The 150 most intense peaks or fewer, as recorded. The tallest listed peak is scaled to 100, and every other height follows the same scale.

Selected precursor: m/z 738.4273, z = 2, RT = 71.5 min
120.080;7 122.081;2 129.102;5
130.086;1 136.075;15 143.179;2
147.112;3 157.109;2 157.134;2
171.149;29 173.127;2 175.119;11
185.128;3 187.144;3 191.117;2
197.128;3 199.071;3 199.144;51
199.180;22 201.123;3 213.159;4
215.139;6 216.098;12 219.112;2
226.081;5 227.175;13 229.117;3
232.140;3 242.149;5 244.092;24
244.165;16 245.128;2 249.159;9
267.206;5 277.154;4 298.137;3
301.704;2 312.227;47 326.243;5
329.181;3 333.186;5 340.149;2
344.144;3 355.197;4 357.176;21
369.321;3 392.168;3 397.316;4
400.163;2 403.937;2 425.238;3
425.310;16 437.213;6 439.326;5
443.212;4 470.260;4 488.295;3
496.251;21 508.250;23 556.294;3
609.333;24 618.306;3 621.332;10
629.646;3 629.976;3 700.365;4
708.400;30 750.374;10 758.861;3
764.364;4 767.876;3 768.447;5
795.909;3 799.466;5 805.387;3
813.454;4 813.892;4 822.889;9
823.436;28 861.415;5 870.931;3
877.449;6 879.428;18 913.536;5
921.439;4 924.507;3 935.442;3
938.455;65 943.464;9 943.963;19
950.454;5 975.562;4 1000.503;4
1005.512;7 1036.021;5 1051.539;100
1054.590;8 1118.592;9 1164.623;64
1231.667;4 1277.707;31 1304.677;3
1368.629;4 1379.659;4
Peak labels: 175.119 is y1+, 232.140 is y2+, 333.186 is y3+, 496.251 is y4+, 609.333 is y5+, 708.400 is y6+, 823.436 is y7+, 938.455 is y8+, 1051.539 is y9+, 1164.623 is y10+, 1277.707 is y11+, 199.144 is b2+, 312.227 is b3+, 425.310 is b4+, 768.447 is b7+, 157.109 is y1-H2O+, 171.149 is a2+, 397.316 is a4+, 199.180 is int(II-CO), 201.123 is int(ID-CO), 213.159 is int(VI), 227.175 is int(II), 229.117 is int(ID), 249.159 is int(LY-CO), 277.154 is int(LY), 326.243 is int(VII), 344.144 is int(IDD), 439.326 is int(VIII), 443.212 is int(IDDV), 136.075 is imm(Y)
Leading candidate: VVIIIDDVLYTGR
Confidence in the match: secure, 99%
Elemental formula: C68H114N16O20; Precursor mass error: +0.4 ppm; Bond coverage: 11 of 12; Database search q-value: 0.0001; From protein: Bifunctional protein PyrR (pyrR, P65943); Species: Staphylococcus aureus; Precursor neutral mass: 1474.840 Da; Residues whose order the peaks leave open: none
Looks chimeric with: NEILQLM(+15.99)MLEPK (2+), giving 147.112 is y1+, 244.092 is b2+, 244.165 is y2+, 357.176 is b3+, 470.260 is b4+, 764.364 is y6+, 877.449 is y7+, 1005.512 is y8+, 1118.592 is y9+

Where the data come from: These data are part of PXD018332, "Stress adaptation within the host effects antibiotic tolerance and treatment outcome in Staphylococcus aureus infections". Origin (species): Staphylococcus aureus. Experimental condition: extract: insoluble protein fraction, trypsin digest. Digestion enzyme: trypsin. What were the spectra measured on? Q Exactive.